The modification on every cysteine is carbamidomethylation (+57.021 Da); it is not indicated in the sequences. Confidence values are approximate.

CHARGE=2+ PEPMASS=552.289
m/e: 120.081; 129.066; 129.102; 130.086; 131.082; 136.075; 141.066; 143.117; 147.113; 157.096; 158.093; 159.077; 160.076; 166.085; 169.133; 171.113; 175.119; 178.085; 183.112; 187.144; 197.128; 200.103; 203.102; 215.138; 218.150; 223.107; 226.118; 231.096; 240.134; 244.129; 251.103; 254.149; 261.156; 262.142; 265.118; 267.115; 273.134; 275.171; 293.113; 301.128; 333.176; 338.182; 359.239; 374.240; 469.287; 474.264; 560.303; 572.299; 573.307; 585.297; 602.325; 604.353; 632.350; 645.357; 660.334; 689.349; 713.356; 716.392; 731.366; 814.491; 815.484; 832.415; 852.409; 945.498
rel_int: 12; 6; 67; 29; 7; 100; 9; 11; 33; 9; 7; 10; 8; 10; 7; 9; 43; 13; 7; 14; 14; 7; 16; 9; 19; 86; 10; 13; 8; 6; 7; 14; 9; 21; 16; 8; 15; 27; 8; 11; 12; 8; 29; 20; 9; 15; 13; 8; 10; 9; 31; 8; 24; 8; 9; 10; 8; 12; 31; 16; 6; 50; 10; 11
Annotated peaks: 175.119 y1 +R, 359.239 y3 +AI, 474.264 y4 +D, 602.325 y5 +Q, 731.366 y6 +E, 832.415 y7 +T, 945.498 y8 +L, 159.077 b2 +GT, 158.093 y1-NH3, 585.297 y5-NH3, 713.356 y6-H2O, 141.066 b2-H2O, 254.149 b3-H2O, 131.082 a2
Possible sequences:
1. GTLTEQDAIR - near certain
Mods: none; Elemental formula: C45H78N14O18; Monoisotopic mass: 1102.5619 Da; Cleavages seen: 7 of 9; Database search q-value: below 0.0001; From protein: DNA repair protein (PMI2648, B4EY16); Protein positions: 1595-1604; Protein's organism: Proteus mirabilis
Further peaks fit a co-eluting peptide: SYYEADVGAK (2+), giving 147.113 y1, 218.150 y2, 251.103 b2, 275.171 y3, 374.240 y4, 560.303 y6, 689.349 y7, 852.409 y8

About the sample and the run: The study's record names Candida albicans and Proteus mirabilis HI4320. The sample: strain: HI4320; medium: KBM cell culture medium; treatment: none (unconditioned medium); time: 5 h. Digestion of the proteins employed trypsin. Instrument of acquisition: Q Exactive HF.